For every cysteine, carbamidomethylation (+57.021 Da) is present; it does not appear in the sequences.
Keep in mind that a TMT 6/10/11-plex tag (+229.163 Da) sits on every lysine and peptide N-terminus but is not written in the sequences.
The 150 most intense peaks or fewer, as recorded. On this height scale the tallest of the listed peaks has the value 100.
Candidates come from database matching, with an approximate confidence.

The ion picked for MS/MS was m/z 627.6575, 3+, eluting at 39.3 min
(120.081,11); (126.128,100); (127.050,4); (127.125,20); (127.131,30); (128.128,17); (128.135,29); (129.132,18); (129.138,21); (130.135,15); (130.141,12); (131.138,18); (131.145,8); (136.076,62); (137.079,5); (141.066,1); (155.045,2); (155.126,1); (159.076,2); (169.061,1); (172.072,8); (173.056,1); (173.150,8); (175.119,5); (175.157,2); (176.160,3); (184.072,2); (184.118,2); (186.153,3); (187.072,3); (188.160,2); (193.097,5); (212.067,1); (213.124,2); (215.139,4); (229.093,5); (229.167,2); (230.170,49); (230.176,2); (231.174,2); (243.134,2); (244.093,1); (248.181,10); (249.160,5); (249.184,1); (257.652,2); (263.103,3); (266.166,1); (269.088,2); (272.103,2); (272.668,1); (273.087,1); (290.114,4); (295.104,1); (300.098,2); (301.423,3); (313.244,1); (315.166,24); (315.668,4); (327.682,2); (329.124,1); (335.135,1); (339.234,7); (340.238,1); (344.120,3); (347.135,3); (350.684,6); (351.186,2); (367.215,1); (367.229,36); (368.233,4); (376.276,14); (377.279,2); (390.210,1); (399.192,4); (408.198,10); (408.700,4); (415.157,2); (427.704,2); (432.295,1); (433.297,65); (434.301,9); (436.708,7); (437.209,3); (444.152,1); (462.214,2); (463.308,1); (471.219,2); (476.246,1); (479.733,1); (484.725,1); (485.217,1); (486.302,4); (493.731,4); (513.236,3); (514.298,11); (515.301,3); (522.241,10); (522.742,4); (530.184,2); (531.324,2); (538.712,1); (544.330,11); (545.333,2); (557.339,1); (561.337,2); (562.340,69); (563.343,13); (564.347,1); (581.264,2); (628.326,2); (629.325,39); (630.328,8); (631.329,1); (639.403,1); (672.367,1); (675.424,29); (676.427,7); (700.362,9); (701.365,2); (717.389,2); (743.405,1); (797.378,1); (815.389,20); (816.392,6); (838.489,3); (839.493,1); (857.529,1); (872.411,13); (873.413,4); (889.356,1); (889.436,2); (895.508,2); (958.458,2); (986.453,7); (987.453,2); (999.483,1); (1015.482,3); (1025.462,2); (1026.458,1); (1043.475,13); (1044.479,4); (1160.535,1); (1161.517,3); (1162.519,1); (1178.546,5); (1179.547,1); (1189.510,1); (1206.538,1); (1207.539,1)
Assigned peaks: 376.276 y1 +K, 433.297 y2 +G, 562.340 y3 +E, 675.424 y4 +I, 838.489 y5 +Y, 895.508 y6 +G, 367.229 b1 +H, 184.118 b1^2+, 514.298 b2 +F, 257.652 b2^2+, 629.325 b3 +D, 315.166 b3^2+, 700.362 b4 +A, 350.684 b4^2+, 815.389 b5 +D, 408.198 b5^2+, 872.411 b6 +G, 436.708 b6^2+, 986.453 b7 +N, 493.731 b7^2+, 1043.475 b8 +G, 522.241 b8^2+, 1206.538 b9 +Y, 544.330 y3-H2O, 272.668 y3-H2O^2+, 797.378 b5-H2O, 399.192 b5-H2O^2+, 427.704 b6-H2O^2+, 484.725 b7-H2O^2+, 485.217 b7-NH3^2+, 1025.462 b8-H2O, 513.236 b8-H2O^2+, 1189.510 b9-NH3, 339.234 a1, 486.302 a2, 672.367 a4, 958.458 a7, 1015.482 a8, 1178.546 a9, 159.076 int DA-CO, 172.072 int GN, 173.056 int DG, 187.072 int DA, 215.139 int IE-CO, 229.093 int GNG, 243.134 int IE, 244.093 int ADG, 263.103 int FD, 335.135 int NGY, 344.120 int DGNG, 120.081 immonium F, 136.076 immonium Y, 230.170 intact tag, 126.128 reporter, 127.125 reporter, 127.131 reporter, 128.128 reporter, 128.135 reporter, 129.132 reporter, 129.138 reporter, 130.135 reporter, 130.141 reporter, 131.138 reporter, 131.145 reporter, 137.079 immonium Y isotope, 231.174 intact tag isotope, 315.668 b3^2+ isotope, 340.238 a1 isotope, 351.186 b4^2+ isotope, 368.233 b1 isotope, 377.279 y1 isotope, 408.700 b5^2+ isotope, 434.301 y2 isotope, 437.209 b6^2+ isotope, 515.301 b2 isotope, 522.742 b8^2+ isotope, 545.333 y3-H2O isotope, 563.343 y3 isotope, 564.347 y3 2nd isotope, 630.328 b3 isotope, 631.329 b3 2nd isotope, 676.427 y4 isotope, 701.365 b4 isotope, 816.392 b5 isotope, 839.493 y5 isotope, 873.413 b6 isotope, 987.453 b7 isotope, 1026.458 b8-H2O isotope, 1044.479 b8 isotope, 1179.547 a9 isotope, 1207.539 b9 isotope
Best candidate: HFDADGNGYIEGK [99%]
Mods: only the fixed ones; Chemical formula: C78[13C]8H127N19[15N]2O26; Theoretical neutral mass: 1879.9470 Da; Precursor mass error: +1.9 ppm; Intensity explained: 89%; Cleavages seen: 12 of 12; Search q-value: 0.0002; Source protein: Calretinin (Calb2, Q08331); Residues: 27-39; Precursor neutral mass: 1879.951 Da; Residues whose order the peaks leave open: none

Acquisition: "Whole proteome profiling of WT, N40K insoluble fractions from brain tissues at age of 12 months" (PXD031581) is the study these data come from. The sample was prepared from Mus musculus. Conditions of this sample: run type: fraction series; material: hippocampus; time: 12 months of age; extract: RIPA-insoluble fraction (8 M urea, 2% SDS); tmt mix: wild type and N40K transgenic; fraction: 35. The proteins underwent trypsin digestion. Setup: Q Exactive HF, HCD.